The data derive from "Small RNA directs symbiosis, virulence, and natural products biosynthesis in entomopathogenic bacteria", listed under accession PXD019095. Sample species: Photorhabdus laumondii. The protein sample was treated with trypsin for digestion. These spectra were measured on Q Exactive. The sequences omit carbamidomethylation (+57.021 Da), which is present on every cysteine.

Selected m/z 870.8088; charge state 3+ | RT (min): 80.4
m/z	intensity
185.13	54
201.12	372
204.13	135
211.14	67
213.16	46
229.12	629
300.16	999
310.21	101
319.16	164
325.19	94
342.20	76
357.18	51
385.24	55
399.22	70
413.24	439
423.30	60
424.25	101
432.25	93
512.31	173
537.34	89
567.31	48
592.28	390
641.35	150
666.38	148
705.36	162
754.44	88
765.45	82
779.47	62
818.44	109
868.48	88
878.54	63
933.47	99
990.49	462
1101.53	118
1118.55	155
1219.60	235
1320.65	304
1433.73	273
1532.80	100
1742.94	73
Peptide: DLALVEINPLVITTQGDLICLDGK
Confidence: confident
Alternative assignments: none
Calculated monoisotopic mass: 2609.3986 Da; Mass error: +2.3 ppm; Matched intensity: 93%; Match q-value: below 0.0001; Protein match: Succinate--CoA ligase [ADP-forming] subunit beta (sucC, Q7N6V5); Measured neutral mass: 2609.405 Da; Order taken from the database: D1-L2, P9-L10, G23-K24
Annotation: 204.13 -> y2, 319.16 -> y3, 432.25 -> y4, 592.28 -> y5, 705.36 -> y6, 818.44 -> y7, 933.47 -> y8, 990.49 -> y9, 1118.55 -> y10, 1219.60 -> y11, 1320.65 -> y12, 1433.73 -> y13, 1532.80 -> y14, 1742.94 -> y16, 229.12 -> b2, 300.16 -> b3, 413.24 -> b4, 512.31 -> b5, 641.35 -> b6, 754.44 -> b7, 868.48 -> b8, 1101.53 -> y10-NH3, 201.12 -> a2, 385.24 -> a4, 185.13 -> int LA, 211.14 -> int PL, 213.16 -> int LV, 310.21 -> int PLV, 325.19 -> int INP, 342.20 -> int LVE, 357.18 -> int EIN, 399.22 -> int GDLI, 423.30 -> int PLVI, 424.25 -> int NPLV